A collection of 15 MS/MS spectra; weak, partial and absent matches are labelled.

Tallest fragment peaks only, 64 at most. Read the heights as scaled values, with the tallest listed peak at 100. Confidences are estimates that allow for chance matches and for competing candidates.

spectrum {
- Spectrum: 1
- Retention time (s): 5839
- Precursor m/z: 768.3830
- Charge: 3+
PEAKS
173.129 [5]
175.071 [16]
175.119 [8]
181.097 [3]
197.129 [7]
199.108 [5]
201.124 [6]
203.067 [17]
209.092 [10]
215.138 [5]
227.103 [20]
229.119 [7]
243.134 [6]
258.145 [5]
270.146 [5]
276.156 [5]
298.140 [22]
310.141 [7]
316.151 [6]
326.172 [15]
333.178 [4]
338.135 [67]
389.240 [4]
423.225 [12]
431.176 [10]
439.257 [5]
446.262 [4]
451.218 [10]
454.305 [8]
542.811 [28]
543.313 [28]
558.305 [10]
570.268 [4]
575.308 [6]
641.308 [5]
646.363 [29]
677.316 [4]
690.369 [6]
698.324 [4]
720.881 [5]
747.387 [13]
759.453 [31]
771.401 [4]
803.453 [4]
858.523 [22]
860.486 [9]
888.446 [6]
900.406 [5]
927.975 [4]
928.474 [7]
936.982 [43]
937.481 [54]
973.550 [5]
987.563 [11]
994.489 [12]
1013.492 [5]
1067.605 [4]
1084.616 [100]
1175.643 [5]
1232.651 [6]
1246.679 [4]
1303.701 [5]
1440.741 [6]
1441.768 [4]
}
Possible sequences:
1) DSLDPSFTHAMQLLTAE[Carbamidomethyl]IEK (confidence 0.70)
Fragment annotation: a2 (175.071), b2 (203.067), y2-H2O (258.145), y2 (276.156), b3-H2O (298.140), b3 (316.151), internal LDP (326.172), y3 (389.240), b4 (431.176), internal PSFTH (570.268), y4 (575.308), internal PSFTHA (641.308), y12(2+) (720.881), y6 (747.387), y13(2+) (771.401), y7 (860.486), y15(2+) (888.446), y16-H2O(2+) (927.975), y16-NH3(2+) (928.474), y16(2+) (936.982), y16(2+) isotope (937.481), y8 (973.550), y17(2+) (994.489), y10 (1232.651), y11 (1303.701), y12 (1440.741)

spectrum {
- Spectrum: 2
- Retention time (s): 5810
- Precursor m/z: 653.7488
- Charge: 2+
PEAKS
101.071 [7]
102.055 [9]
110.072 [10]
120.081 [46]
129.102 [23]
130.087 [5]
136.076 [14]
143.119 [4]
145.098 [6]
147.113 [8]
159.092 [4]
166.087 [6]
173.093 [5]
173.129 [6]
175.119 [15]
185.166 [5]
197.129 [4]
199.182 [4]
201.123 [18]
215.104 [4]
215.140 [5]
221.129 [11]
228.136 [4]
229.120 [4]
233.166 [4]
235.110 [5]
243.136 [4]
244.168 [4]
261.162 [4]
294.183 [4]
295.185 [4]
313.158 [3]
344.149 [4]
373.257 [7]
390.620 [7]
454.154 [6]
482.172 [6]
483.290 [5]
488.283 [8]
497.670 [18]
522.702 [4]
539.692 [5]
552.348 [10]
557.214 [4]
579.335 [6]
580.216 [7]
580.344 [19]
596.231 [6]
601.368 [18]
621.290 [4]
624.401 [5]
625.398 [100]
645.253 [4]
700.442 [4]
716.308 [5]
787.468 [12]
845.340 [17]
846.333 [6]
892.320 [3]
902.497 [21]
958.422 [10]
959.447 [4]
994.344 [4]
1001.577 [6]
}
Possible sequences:
1) DLDAPDDVDFF, carrying a potassium ion in place of a proton (+37.956 Da) at an undetermined site (confidence 0.40)
Fragment annotation: imm. F (120.081), y1 (166.087), a2 (201.123), b2 (229.120), y2 (313.158), b3 (344.149), y7 (892.320), b9 (994.344)

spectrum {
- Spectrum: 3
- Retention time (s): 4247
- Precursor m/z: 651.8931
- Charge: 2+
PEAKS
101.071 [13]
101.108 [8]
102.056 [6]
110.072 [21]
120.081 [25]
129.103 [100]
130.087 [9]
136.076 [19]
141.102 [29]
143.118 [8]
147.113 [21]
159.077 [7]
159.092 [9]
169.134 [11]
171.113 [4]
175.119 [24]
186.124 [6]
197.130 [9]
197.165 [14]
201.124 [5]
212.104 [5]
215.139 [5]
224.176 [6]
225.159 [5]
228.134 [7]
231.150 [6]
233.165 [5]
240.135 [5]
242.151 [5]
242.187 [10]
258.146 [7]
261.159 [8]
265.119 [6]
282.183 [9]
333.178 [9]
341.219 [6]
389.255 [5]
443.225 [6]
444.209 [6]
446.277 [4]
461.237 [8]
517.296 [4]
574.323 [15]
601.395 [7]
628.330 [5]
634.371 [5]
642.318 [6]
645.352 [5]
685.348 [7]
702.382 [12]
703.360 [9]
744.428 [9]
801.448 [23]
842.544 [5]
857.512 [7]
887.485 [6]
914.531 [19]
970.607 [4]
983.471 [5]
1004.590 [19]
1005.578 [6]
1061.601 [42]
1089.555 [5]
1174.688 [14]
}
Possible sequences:
1) KLFLVQLQE[Carbamidomethyl]K (confidence 0.90)
Fragment annotation: imm. Q (101.071), a1 (101.108), imm. F (120.081), y1-H2O (129.103), y1-NH3 (130.087), y1 (147.113), b2-H2O (224.176), b2-NH3 (225.159), b2 (242.187), y2 (333.178), internal LVQ (341.219), b3 (389.255), y3-H2O (443.225), y3-NH3 (444.209), y3 (461.237), y4 (574.323), y5-NH3 (685.348), y5 (702.382), y6 (801.448), b7 (842.544), y7 (914.531), b8 (970.607), y8 (1061.601), y9 (1174.688)

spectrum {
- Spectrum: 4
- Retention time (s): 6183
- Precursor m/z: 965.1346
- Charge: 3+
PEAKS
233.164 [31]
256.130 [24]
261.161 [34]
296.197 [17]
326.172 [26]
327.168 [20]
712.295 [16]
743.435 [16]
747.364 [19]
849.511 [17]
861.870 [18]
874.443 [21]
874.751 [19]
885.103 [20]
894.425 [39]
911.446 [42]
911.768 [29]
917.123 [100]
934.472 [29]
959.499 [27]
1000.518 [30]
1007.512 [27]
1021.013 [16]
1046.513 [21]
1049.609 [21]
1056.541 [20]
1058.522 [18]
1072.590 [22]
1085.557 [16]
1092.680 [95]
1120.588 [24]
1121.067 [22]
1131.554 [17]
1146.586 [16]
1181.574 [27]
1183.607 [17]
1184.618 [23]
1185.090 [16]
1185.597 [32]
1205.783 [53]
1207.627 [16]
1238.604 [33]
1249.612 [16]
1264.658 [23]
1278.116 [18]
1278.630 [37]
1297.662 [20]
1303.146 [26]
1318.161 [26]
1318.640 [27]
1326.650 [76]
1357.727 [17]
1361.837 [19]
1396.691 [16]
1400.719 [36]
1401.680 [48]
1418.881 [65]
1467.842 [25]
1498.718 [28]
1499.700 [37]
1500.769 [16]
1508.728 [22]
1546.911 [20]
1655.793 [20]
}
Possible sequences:
1) SGPPGEEAQVASQFIADVIENSQIIQK plus a calcium ion in place of two protons (+37.947 Da), site not determined (confidence 0.40)
Fragment annotation: y8 (959.499), y18(2+) (1021.013), y9 (1072.590), y21(2+) (1185.090), y21(2+) isotope (1185.597), y22(2+) (1249.612), y23(2+) (1278.116), y24(2+) (1326.650), b15 (1498.718)

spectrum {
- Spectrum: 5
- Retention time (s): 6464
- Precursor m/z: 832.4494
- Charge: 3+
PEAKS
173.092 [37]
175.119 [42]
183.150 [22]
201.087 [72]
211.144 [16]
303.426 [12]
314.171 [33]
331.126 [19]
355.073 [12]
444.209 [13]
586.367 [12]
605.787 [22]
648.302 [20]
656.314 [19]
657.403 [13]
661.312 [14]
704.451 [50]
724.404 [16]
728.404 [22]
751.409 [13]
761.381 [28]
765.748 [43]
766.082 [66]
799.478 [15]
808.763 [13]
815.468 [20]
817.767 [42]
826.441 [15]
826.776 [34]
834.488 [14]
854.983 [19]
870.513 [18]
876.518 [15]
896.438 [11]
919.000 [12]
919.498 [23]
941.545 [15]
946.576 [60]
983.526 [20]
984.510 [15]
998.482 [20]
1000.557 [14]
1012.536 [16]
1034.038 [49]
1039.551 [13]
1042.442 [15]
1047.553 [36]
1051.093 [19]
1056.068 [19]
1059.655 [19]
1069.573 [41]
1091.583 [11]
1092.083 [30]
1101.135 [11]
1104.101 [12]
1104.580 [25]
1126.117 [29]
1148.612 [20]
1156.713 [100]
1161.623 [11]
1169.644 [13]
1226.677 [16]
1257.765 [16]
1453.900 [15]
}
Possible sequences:
1) AELATEEFLPVTPILEGFVILR plus a potassium ion in place of a proton (+37.956 Da), site not determined (confidence 0.40)
Fragment annotation: a2 (173.092), y1 (175.119), b2 (201.087), b3 (314.171), y6 (704.451), y21(3+) (808.763), y7-H2O (815.468), precursor-H2O(3+) (826.441), precursor-NH3(3+) (826.776), y8 (946.576), b9 (1042.442), y18-NH3(2+) (1047.553), y18(2+) (1056.068), y9 (1059.655), y19(2+) (1091.583), y10 (1156.713), y11 (1257.765), y13 (1453.900)

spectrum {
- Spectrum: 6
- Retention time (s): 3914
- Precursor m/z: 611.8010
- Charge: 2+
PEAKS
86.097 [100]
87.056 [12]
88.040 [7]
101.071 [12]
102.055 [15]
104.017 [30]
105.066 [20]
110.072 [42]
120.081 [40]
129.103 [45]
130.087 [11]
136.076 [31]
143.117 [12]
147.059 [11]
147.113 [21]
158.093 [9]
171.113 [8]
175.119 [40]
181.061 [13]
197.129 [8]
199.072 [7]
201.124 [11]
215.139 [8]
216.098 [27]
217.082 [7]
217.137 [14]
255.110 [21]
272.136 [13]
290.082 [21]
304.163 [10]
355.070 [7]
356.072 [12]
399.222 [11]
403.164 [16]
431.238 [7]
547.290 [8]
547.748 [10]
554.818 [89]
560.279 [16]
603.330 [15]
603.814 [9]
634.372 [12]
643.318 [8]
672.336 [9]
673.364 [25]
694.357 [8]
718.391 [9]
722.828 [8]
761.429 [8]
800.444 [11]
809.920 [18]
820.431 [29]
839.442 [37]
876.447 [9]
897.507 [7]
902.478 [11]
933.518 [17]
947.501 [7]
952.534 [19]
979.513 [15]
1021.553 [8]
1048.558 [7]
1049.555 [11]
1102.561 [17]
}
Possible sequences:
1) C[Propionamide]DLFIQEGAR (confidence 0.75)
Fragment annotation: imm. L/I (86.097), imm. D (88.040), imm. Q (101.071), imm. E (102.055), imm. F (120.081), a1 (147.059), y1-NH3 (158.093), y1 (175.119), b2 (290.082), b3 (403.164), y5 (560.279), y6 (673.364), y7 (820.431), y8 (933.518)

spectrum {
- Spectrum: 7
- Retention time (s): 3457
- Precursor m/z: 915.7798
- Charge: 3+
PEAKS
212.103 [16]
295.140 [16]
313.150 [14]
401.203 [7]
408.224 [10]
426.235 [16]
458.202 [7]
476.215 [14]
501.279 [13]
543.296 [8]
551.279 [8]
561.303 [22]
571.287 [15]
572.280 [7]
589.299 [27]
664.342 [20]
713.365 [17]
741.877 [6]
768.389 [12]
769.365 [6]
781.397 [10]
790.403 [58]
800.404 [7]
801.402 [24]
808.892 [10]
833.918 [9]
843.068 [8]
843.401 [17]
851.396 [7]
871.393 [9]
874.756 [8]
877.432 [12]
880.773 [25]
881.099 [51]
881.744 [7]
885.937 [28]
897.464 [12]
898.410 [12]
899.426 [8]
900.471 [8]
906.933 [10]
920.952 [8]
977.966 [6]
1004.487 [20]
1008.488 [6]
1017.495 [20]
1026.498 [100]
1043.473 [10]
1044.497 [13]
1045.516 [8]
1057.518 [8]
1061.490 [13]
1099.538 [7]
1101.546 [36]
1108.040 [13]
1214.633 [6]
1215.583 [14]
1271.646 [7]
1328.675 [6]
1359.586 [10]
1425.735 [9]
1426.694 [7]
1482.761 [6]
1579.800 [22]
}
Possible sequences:
1) LPNTYPNSSSPGPGGLGGSVHYATM[Carbamidomethyl]AR (confidence 0.35)
Fragment annotation: y5-NH3(2+) (295.140), b4-H2O (408.224), b4 (426.235), a5 (561.303), b5-H2O (571.287), b5 (589.299), y6 (769.365), b7 (800.404), y17-H2O(2+) (833.918), y18-H2O(2+) (877.432), y19-H2O(2+) (920.952), b10-H2O (1043.473), b10 (1061.490)

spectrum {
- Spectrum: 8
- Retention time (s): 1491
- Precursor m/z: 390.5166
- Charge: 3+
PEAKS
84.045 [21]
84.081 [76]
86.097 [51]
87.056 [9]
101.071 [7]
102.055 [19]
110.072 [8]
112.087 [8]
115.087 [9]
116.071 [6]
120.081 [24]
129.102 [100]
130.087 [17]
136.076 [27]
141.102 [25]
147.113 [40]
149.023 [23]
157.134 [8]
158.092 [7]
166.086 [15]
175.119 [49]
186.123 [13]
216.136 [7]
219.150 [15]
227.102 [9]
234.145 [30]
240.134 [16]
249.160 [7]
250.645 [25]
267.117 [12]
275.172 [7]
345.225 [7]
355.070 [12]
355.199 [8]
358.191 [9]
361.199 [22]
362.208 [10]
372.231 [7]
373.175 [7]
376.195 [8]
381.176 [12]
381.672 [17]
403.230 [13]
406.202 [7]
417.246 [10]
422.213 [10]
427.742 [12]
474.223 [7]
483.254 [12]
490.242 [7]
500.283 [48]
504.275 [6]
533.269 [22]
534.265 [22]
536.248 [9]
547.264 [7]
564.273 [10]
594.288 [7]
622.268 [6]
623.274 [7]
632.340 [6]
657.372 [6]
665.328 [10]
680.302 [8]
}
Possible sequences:
1) RGFEGSC[Propionamide]SQK (confidence 0.90)
Fragment annotation: imm. E-H2O (84.045), imm. K-NH3 (84.081), imm. Q (101.071), imm. E (102.055), imm. R-NH3 (112.087), imm. F (120.081), y1-H2O (129.102), y1-NH3 (130.087), y1 (147.113), y2 (275.172), b3 (361.199), y3 (362.208), b4 (490.242), y4 (536.248), b5 (547.264), y5 (623.274), y6 (680.302)

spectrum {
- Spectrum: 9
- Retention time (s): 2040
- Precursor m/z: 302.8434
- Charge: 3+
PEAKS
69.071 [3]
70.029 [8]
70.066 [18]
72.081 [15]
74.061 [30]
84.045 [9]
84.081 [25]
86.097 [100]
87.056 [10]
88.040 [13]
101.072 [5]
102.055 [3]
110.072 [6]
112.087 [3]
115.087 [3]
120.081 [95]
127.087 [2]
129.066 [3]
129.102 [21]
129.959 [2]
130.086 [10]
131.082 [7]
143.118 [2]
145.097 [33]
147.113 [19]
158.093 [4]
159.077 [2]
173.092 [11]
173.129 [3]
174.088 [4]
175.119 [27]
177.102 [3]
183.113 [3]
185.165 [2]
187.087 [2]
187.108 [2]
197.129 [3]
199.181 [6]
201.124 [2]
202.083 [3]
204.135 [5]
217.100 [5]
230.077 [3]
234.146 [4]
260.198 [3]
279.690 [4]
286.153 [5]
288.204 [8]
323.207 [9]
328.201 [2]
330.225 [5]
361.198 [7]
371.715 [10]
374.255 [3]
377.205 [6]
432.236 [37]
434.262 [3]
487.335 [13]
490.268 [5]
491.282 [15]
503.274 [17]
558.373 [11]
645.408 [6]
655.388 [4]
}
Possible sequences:
1) FNSAIR[Methyl]GK (confidence 0.90)
Fragment annotation: y1(2+) (74.061), imm. K-NH3 (84.081), imm. L/I (86.097), imm. N (87.056), imm. F (120.081), y1-H2O (129.102), y1-NH3 (130.086), internal SA-CO (131.082), y1 (147.113), internal SA (159.077), internal NS-CO (174.088), y2-NH3 (187.108), internal NS (202.083), y2 (204.135), y5(2+) (279.690), y6(2+) (323.207), y7-NH3(2+) (371.715), y3 (374.255), y4 (487.335), y5 (558.373), y6 (645.408)

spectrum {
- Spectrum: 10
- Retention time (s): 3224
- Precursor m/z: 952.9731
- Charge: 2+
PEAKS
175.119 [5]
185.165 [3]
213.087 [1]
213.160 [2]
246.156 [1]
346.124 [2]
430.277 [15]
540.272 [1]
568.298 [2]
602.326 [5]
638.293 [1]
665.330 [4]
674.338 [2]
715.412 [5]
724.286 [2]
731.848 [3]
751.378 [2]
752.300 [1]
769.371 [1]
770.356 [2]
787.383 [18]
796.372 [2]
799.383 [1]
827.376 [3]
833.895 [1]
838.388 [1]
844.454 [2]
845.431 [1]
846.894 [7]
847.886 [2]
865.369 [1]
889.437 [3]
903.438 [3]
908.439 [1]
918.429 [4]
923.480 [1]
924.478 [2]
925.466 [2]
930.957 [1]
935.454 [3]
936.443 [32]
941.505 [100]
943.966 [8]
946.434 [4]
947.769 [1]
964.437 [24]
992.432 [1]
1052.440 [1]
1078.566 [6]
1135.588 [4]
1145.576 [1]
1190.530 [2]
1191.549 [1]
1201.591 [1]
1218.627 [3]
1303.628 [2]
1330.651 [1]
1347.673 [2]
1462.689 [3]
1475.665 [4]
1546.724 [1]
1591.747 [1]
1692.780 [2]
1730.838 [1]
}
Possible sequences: unknown

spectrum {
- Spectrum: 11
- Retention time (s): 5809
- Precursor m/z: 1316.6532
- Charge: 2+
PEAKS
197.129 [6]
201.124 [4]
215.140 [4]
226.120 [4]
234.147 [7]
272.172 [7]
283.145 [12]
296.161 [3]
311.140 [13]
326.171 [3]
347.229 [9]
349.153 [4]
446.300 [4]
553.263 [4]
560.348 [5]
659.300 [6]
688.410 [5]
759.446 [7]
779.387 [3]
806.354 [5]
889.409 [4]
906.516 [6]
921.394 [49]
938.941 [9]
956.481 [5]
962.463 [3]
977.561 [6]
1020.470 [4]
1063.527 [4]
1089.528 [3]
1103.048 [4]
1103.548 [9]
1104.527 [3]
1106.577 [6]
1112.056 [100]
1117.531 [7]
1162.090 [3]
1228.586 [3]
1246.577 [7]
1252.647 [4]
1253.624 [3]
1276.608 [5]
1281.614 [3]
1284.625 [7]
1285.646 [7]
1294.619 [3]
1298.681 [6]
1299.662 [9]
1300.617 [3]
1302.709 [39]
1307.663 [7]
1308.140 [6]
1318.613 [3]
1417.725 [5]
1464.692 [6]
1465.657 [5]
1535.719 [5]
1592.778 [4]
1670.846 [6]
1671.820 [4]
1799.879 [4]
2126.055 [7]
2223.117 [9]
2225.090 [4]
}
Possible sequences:
1) FYVPPTQED[Dehydrated]GVDPVEAFAQNVLSK (confidence 0.80)
2) FYVPPTQEDGVD[Dehydrated]PVEAFAQNVLSK (confidence 0.05)
The doubt is over which residue is modified.
Fragment annotation (best match): internal VP (197.129), internal LS (201.124), y2 (234.147), a2 (283.145), internal PPT (296.161), b2 (311.140), internal PVE (326.171), y3 (347.229), y4 (446.300), internal PPTQE (553.263), y5 (560.348), y6 (688.410), y7 (759.446), y8 (906.516), b8 (962.463), y9 (977.561), y20(2+) (1063.527), y21-H2O(2+) (1103.048), y21-NH3(2+) (1103.548), y10 (1106.577), y21(2+) (1112.056), y12 (1302.709), precursor-H2O(2+) (1307.663), precursor-NH3(2+) (1308.140), y13 (1417.725), y16 (1670.846), y17 (1799.879), y20 (2126.055), y21 (2223.117)

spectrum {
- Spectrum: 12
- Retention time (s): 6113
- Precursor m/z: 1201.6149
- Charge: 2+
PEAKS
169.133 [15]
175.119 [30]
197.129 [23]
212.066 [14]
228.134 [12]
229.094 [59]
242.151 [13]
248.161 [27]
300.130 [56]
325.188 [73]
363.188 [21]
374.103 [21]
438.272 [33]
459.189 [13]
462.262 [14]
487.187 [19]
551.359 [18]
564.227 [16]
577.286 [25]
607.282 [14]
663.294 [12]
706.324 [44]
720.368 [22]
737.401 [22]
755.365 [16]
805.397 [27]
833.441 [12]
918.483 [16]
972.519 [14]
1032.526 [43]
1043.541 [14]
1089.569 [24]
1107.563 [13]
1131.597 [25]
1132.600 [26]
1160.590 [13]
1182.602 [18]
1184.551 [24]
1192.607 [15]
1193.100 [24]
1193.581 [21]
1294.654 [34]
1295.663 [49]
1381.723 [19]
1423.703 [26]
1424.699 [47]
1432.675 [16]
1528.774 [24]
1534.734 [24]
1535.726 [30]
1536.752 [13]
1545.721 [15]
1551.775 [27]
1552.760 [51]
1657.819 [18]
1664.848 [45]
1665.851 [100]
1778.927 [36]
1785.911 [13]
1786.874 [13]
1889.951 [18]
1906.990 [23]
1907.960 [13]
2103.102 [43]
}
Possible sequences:
1) NNAPVQILQ[Deamidated]EYVNLVEDVDTK (confidence 0.90)
Fragment annotation: internal PV-CO (169.133), internal PV (197.129), b2-NH3 (212.066), internal VQ (228.134), b2 (229.094), internal QI (242.151), y2 (248.161), b3 (300.130), internal PVQ (325.188), y3 (363.188), internal PVQI (438.272), y4 (462.262), internal PVQIL (551.359), y5 (577.286), b6-NH3 (607.282), y6 (706.324), b7-NH3 (720.368), b7 (737.401), y7 (805.397), b8-NH3 (833.441), y8 (918.483), y9 (1032.526), y18-NH3(2+) (1043.541), y10 (1131.597), y10 isotope (1132.600), precursor-H2O(2+) (1192.607), precursor-NH3(2+) (1193.100), y11 (1294.654), y11 isotope (1295.663), y12 (1423.703), y13-H2O (1534.734), y13-NH3 (1535.726), y13 (1552.760), y14 (1665.851), y15 (1778.927), y16-NH3 (1889.951), y16 (1906.990), y18 (2103.102)

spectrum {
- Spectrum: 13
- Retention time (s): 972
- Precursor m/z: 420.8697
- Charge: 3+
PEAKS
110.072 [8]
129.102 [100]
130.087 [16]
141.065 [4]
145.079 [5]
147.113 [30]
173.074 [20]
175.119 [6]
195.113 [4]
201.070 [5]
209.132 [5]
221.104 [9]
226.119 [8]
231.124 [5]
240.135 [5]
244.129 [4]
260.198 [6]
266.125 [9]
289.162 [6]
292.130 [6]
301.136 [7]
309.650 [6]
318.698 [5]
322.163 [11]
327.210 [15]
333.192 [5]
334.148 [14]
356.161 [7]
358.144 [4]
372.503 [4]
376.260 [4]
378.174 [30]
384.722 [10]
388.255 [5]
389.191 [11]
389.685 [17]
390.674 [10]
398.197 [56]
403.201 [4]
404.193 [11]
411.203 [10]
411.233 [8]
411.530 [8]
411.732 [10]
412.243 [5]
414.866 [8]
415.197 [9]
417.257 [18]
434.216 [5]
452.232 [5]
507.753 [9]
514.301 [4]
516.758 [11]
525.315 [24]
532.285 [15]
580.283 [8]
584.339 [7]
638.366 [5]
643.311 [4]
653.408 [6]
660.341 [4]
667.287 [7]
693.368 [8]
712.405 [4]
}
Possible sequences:
1) M[Oxidation]VE[Dehydrated]KDQDGGRK (confidence 0.75)
2) M[Oxidation]VEKD[Dehydrated]QDGGRK (confidence 0.10)
The doubt is over which residue is modified.
Fragment annotation (best match): y1-H2O (129.102), y1-NH3 (130.087), y1 (147.113), y4(2+) (209.132), b5-H2O(2+) (292.130), b5(2+) (301.136), y6-NH3(2+) (322.163), b6-H2O(2+) (356.161), b3 (358.144), precursor-H2O(3+) (414.866), precursor-NH3(3+) (415.197), y4 (417.257), y8(2+) (452.232), y9(2+) (507.753), y5 (532.285), y6-NH3 (643.311), y6 (660.341)

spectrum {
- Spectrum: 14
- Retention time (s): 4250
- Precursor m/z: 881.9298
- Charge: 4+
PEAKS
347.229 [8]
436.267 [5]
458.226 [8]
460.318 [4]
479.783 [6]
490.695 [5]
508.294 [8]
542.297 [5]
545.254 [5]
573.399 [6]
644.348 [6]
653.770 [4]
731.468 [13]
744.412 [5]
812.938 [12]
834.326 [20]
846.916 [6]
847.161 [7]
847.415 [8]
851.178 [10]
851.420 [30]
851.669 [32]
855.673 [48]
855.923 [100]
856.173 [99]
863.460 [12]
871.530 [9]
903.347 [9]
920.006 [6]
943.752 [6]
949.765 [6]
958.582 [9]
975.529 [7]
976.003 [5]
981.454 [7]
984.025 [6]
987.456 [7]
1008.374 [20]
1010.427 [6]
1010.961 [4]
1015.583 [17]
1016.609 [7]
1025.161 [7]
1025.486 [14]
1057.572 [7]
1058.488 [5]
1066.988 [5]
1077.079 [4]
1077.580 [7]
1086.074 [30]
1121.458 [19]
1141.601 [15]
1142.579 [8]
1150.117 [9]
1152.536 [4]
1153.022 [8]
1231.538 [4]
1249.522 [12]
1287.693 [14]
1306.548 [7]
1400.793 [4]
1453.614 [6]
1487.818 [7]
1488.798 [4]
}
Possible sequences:
1) NDM[Oxidation]AADIAGQLSHAADLGTASHGAGGTGGRRLEATR selected as M+3 (confidence 0.35)
2) N[Deamidated]DM[Oxidation]AADIAGQLSHAADLGTASHGAGGTGGRRLEATR selected as M+2 (confidence 0.15)
3) NDM[Oxidation]AADIAGQ[Deamidated]LSHAADLGTASHGAGGTGGRRLEATR selected as M+2 (confidence 0.05)
Deamidation and a 13C precursor both add about 1 Da.
Fragment annotation (best match): y8(2+) (479.783), y9(2+) (508.294), y9 (1015.583)

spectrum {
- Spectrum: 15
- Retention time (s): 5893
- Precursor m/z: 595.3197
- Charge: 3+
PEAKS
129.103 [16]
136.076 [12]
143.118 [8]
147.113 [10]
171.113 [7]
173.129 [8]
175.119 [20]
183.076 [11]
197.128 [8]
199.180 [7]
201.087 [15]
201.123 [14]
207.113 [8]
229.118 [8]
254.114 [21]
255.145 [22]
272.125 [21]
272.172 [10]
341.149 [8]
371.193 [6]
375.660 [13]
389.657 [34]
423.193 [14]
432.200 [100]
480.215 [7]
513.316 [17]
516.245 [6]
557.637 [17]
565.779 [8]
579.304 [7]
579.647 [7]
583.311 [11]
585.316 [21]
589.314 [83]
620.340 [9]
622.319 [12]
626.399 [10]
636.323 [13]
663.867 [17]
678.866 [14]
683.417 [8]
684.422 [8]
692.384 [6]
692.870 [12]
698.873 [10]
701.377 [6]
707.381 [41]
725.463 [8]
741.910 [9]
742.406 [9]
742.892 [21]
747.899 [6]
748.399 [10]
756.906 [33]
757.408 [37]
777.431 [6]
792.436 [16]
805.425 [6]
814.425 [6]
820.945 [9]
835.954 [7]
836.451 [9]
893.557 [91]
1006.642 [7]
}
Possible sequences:
1) ASAVS[Phospho]PANLPAVLLQPR (confidence 0.65)
2) AS[Phospho]AVSPANLPAVLLQPR (confidence 0.10)
The doubt is over which residue is modified.
Fragment annotation (best match): y1 (175.119), y2-NH3 (255.145), y2 (272.172), y4 (513.316), precursor-H2O(3+) (589.314), y5 (626.399), y6 (725.463), y8 (893.557), y9 (1006.642)

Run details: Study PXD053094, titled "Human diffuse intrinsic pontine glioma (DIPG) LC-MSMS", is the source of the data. Species sampled: Homo sapiens. Conditions of this sample: material: anti-Flag immunoprecipitate from whole-cell lysate; extract: Flag affinity pull-down, SDS-PAGE gel bands. Enzyme: trypsin. Acquisition: HCD on Q Exactive HF.